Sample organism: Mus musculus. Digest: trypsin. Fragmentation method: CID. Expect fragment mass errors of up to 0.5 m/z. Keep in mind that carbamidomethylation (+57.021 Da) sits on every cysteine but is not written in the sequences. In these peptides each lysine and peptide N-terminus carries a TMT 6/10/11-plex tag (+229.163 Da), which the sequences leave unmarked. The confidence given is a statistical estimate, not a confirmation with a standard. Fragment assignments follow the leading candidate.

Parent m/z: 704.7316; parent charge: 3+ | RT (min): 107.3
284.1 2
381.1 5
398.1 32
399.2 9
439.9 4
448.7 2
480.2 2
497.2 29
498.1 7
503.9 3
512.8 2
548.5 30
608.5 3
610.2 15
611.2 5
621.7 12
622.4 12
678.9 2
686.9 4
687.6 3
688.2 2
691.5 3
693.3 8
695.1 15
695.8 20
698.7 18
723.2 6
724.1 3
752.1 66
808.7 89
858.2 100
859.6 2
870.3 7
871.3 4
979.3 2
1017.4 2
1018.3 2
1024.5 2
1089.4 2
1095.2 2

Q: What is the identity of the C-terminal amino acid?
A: Histidine, i.e. H.

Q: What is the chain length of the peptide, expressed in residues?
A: Peptide length = 16 residues.

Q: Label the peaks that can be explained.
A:
284.1 y2
381.1 y3-NH3
398.1 y3
399.2 y3 13C
480.2 y4-NH3
497.2 y4
498.1 y4 13C
548.5 b8++
610.2 y5
611.2 y5 13C
621.7 b9++
695.8 b10++
723.2 y6
724.1 y6 13C
752.1 b11++
808.7 b12++
858.2 b13++
870.3 y7
871.3 y7 13C
1017.4 y8
1024.5 b7

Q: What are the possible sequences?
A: LQLNPTQAFFLLVNQH [firm, 99%]

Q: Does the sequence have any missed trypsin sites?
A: Zero.